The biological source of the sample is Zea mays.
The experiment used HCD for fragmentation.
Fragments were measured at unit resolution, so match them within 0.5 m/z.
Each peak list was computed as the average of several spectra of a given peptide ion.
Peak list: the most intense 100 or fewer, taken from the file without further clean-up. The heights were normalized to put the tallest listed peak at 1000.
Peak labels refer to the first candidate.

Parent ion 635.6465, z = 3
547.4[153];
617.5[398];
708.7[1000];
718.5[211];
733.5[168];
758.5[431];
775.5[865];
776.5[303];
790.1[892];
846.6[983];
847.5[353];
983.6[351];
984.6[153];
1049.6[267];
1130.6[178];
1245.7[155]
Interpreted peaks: 617.5 (y7), 718.5 (y8 +T), 775.5 (y9 +G), 846.6 (y10 +A), 983.6 (y11 +H), 1245.7 (y13 +DF), 708.7 (y15++ +GI), 790.1 (y16++ +Y), 547.4 (b6), 1130.6 (y12 or b11), 776.5 (y9 isotope), 847.5 (y10 isotope), 984.6 (y11 isotope)
Putative IDs:
1. AASPYGIDFHAGTAGAVSGR | confident, 99%
Modified residues: none
Calculated monoisotopic mass: 1903.9177 Da
Intensity explained: 87%
Bonds covered: 9 of 19